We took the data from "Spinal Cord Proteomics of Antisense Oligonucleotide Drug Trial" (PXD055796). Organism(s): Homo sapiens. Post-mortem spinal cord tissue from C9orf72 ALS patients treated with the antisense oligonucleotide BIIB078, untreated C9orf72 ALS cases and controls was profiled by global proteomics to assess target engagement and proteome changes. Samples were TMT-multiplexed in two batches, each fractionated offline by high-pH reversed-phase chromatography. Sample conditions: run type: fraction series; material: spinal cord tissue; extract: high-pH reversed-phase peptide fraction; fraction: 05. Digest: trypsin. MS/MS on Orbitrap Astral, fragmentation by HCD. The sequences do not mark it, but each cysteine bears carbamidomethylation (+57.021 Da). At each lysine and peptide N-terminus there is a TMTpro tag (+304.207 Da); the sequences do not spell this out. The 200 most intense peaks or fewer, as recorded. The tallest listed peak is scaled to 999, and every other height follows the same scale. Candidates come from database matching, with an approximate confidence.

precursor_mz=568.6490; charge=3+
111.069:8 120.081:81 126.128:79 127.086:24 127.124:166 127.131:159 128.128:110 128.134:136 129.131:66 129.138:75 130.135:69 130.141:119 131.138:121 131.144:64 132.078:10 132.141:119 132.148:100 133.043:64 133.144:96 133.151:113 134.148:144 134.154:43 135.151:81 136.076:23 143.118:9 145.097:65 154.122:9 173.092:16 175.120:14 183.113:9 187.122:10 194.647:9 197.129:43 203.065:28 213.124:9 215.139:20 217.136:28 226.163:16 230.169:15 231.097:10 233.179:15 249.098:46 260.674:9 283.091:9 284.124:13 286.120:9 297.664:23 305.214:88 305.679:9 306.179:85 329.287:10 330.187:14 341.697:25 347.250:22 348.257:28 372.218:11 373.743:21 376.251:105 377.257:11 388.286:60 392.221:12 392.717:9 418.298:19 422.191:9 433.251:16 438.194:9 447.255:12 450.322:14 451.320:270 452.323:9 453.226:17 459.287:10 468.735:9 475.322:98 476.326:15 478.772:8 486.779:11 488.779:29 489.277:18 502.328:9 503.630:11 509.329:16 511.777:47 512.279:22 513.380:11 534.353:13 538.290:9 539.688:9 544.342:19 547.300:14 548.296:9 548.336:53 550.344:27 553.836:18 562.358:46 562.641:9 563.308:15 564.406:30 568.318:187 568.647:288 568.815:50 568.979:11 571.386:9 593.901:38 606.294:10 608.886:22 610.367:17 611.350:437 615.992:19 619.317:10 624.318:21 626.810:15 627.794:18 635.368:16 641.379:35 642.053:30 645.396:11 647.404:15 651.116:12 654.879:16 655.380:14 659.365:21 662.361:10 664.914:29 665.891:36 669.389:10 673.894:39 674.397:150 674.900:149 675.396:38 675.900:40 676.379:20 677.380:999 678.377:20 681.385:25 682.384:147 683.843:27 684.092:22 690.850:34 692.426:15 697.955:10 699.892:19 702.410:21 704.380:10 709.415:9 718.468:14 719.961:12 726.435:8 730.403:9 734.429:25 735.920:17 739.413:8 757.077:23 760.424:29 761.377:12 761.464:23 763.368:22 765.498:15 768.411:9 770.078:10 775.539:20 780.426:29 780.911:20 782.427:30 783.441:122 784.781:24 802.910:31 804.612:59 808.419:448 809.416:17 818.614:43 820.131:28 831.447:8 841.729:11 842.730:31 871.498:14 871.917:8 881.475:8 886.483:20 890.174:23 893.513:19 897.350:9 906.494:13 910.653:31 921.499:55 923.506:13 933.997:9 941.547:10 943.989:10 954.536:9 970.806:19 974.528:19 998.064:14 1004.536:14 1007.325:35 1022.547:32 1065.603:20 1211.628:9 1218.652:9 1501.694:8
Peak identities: y1+ +K 451.320; y1++ 226.163; y2+ +C 611.350; y2++ 306.179; y3+ +A 682.384; y3++ 341.697; y4+ +T 783.441; y4++ 392.221; b1+ +A 376.251; b2+ +V 475.322; b4+ +SD 677.380; b5+ +M 808.419; b6+ +L 921.499; b7+ +T 1022.547; y2-NH3++ 297.664; b3-H2O+ 544.342; b4-H2O+ 659.365; b7-H2O+ 1004.536; a1+ 348.257; a3+ 534.353; a5+ 780.426; a6+ 893.513; precursor-H2O+++ 562.641; precursor+++ 568.647; TA-CO internal 145.097; TA internal 173.092; LT-H2O internal 197.129; SD internal 203.065; LT internal 215.139; immonium C(cam) 133.043; cleaved tag 305.214; reporter ion 126.128; reporter ion 127.124; reporter ion 127.131; reporter ion 128.128; reporter ion 128.134; reporter ion 129.131; reporter ion 129.138; reporter ion 130.135; reporter ion 130.141; reporter ion 131.138; reporter ion 131.144; reporter ion 132.141; reporter ion 132.148; reporter ion 133.144; reporter ion 133.151; reporter ion 134.148; reporter ion 134.154; reporter ion 135.151; b1+ isotope 377.257; y1+ isotope 452.323; b2+ isotope 476.326; precursor+++ isotope 568.979; b4+ isotope 678.377; b5+ isotope 809.416
Putative peptide: AVSDMLTACK
Assignment confidence: 0.99
Chemical formula: C60[13C]14H128N14[15N]4O22S2
Calculated monoisotopic mass: 1702.9243 Da
Error: +0.5 ppm
Matched intensity: 64%
Protein's organism: Homo sapiens
Order not fixed by the main ion series: S3-D4